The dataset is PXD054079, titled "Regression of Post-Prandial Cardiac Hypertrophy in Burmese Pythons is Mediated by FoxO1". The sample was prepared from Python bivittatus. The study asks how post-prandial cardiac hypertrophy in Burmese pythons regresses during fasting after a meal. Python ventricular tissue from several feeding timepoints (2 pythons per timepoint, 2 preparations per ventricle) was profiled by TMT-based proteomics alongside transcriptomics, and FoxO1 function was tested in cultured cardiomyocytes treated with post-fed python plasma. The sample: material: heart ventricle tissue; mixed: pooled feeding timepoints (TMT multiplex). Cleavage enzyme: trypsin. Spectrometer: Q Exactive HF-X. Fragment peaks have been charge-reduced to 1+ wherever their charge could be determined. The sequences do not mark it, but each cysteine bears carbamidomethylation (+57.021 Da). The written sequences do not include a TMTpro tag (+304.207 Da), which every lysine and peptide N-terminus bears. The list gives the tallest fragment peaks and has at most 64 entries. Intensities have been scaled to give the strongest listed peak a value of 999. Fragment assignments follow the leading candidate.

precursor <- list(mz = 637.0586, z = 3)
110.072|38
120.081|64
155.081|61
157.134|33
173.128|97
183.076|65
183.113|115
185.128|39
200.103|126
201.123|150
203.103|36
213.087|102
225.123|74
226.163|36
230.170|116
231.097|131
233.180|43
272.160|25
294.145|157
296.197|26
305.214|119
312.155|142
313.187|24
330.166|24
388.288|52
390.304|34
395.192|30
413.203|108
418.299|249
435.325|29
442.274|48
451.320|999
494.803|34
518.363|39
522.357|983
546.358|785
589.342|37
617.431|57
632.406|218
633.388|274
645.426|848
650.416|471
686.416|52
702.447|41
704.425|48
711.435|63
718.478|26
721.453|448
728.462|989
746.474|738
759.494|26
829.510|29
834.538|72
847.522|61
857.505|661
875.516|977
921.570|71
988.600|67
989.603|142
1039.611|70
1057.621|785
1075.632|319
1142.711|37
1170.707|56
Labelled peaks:
451.32  y1
226.16  y1 2+
522.36  y2
650.42  y3
721.45  y4
834.54  y5
921.57  y6
418.30  b1
546.36  b2
645.43  b3
746.47  b4
875.52  b5
988.60  b6
1075.63  b7
632.41  y3-H2O
633.39  y3-NH3
704.43  y4-NH3
728.46  b4-H2O
857.51  b5-H2O
1057.62  b7-H2O
1170.71  b8-H2O
390.30  a1
518.36  a2
617.43  a3
718.48  a4
847.52  a5
157.13  int LA-CO
173.13  int VT-CO
183.11  int VT-H2O
185.13  int LA
200.10  int AQ
201.12  int VT
203.10  int TE-CO
213.09  int TE-H2O
231.10  int TE
272.16  int SLA
312.16  int VTE-H2O
313.19  int LAQ
330.17  int VTE
305.21  whole tag
Peptide matches:
- LQVTELSLAQAK - near certain
Monoisotopic mass: 1908.1541 Da; Matched intensity: 89%; Bonds covered: 11 of 11; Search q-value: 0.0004; Precursor neutral mass: 1908.154 Da